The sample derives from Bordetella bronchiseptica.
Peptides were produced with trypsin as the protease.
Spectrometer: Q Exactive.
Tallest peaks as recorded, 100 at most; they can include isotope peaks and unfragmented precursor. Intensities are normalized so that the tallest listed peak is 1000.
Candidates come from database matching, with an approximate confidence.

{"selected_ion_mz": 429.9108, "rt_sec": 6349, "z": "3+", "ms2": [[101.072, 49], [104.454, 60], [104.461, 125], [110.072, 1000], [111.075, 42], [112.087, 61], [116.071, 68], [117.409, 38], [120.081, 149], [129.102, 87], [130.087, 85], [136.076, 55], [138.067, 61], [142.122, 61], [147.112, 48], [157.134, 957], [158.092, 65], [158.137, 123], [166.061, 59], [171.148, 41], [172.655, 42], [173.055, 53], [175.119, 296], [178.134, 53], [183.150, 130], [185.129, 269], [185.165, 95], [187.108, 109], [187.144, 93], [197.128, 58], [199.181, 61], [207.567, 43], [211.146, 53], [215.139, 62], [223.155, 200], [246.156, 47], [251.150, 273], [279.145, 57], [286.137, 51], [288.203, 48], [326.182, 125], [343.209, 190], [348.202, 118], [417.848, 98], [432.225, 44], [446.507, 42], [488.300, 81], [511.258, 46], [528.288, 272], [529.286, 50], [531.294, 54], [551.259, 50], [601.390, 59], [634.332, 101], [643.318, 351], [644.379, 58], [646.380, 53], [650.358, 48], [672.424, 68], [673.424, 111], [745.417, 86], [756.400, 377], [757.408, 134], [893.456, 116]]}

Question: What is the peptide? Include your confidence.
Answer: ALPLHLDGQPAR
Chance of being right: 99%
Runners-up: none

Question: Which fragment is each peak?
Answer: 101.072 [Imm-Q], 110.072 [Imm-H], 111.075 [Imm-H 13C], 112.087 [Imm-R-NH3], 157.134 [a(2)], 158.092 [y(1)-NH3], 158.137 [a(2) 13C], 173.055 [int(DG)], 175.119 [y(1)], 183.150 [int(LP-CO)], 185.129 [b(2)], 211.146 [int(LP)], 223.155 [int(LH-CO)], 246.156 [y(2)], 251.150 [int(LH)], 326.182 [y(3)-NH3], 343.209 [y(3)], 348.202 [int(PLH)], 511.258 [y(5)-NH3], 528.288 [y(5)], 643.318 [y(6)], 756.400 [y(7)], 757.408 [y(7) 13C], 893.456 [y(8)]

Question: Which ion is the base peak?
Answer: The signal at m/z 110.072 corresponds to Imm-H, namely the immonium ion of histidine.

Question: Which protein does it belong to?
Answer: Aminopeptidase N (pepN, A0ABR4REB6), residues 522 to 533.

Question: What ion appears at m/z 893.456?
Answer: Assignment for m/z 893.456: y(8), i.e. the last 8 residues (HLDGQPAR), charge 1+.